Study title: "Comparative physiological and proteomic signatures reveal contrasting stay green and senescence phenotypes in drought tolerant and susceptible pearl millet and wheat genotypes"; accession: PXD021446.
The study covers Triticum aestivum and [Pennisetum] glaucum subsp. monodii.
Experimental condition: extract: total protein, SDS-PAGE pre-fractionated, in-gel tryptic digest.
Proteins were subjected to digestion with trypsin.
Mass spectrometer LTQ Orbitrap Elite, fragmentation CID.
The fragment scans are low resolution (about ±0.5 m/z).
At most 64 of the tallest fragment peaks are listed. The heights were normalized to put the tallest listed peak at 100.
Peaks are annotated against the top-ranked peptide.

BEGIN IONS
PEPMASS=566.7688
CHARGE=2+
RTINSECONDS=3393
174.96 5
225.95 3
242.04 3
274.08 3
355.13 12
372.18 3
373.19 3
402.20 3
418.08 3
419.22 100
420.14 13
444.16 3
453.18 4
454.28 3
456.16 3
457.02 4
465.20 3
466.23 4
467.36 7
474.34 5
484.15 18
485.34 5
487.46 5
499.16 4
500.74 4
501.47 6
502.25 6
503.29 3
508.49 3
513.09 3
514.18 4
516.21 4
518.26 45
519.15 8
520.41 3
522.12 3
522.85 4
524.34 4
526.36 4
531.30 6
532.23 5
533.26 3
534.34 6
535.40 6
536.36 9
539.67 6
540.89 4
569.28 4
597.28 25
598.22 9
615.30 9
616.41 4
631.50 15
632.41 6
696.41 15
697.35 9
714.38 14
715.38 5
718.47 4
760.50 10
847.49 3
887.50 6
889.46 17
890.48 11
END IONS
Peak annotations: 355.13 -> b3-H2O | 373.19 -> b3 | 402.20 -> y3-NH3 | 419.22 -> y3 | 420.14 -> y3 isotope | 484.15 -> b4-H2O | 502.25 -> b4 | 518.26 -> y4 | 519.15 -> y4 isotope | 597.28 -> b5-H2O | 598.22 -> b5-H2O isotope | 615.30 -> b5 | 616.41 -> b5 isotope | 631.50 -> y5 | 632.41 -> y5 isotope | 696.41 -> b6-H2O | 714.38 -> b6 | 715.38 -> b6 isotope | 760.50 -> y6 | 889.46 -> y7 | 890.48 -> y7 isotope
Proposed sequence: ENEEIVPM[Oxidation]R
How sure: 99%
Other candidates: none
Chemical formula: C46H77N13O18S | Calculated mass: 1131.5230 Da | Precursor error: +0.0 ppm | Intensity explained: 65% | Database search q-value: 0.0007